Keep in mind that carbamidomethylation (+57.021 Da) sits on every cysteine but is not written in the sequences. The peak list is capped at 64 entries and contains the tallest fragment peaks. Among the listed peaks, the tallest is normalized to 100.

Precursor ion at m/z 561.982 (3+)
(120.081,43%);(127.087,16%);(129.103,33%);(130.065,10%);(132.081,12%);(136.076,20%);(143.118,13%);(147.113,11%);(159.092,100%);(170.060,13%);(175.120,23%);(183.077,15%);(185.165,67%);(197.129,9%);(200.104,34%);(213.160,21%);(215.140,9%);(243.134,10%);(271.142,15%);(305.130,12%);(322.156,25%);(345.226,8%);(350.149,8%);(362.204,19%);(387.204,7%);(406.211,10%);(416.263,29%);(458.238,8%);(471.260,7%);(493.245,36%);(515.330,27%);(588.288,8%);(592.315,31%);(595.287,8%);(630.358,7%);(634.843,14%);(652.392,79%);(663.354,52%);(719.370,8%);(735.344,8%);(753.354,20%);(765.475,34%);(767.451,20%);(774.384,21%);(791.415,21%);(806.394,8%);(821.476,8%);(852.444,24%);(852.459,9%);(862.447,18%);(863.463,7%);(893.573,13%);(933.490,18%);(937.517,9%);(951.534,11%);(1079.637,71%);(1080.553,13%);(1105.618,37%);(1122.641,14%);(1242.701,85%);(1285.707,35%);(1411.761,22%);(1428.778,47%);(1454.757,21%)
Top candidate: VLWYGEK[Carbamyl]IHVAVAR, 25%; else [Carbamyl]-VLWYGEKIHVAVAR, 15%
Ions assigned for the first candidate: 159.09 imm(W), 652.39 y6, 185.17 a2, 1105.62 y10-17, 1285.71 y11, 765.48 y7, 416.26 y4, 515.33 y5, 175.12 y1, 1454.76 y12-17, 213.16 b2, 136.08 imm(Y), 1122.64 y10, 634.84 b10^2, 345.23 y3, 471.26 GEK[Carbamyl]I internal

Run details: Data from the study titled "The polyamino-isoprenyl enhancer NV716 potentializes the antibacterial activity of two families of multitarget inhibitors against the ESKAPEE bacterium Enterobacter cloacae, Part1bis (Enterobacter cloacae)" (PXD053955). The sample analysed here came from Enterobacter cloacae. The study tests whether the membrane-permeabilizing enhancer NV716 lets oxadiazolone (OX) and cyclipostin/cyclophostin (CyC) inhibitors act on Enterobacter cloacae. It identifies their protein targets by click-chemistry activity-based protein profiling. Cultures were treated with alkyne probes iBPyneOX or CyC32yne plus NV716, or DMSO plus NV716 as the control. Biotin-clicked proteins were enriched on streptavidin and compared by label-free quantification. Experimental condition: strain: ATCC 23355; material: cell lysate; extract: streptavidin enrichment of click-labelled proteins. Peptides were generated by digestion with trypsin. The mass spectrometer was Q Exactive Plus. These are deconvoluted peaks, so an ion of higher charge, the precursor included, can appear at its 1+ m/z.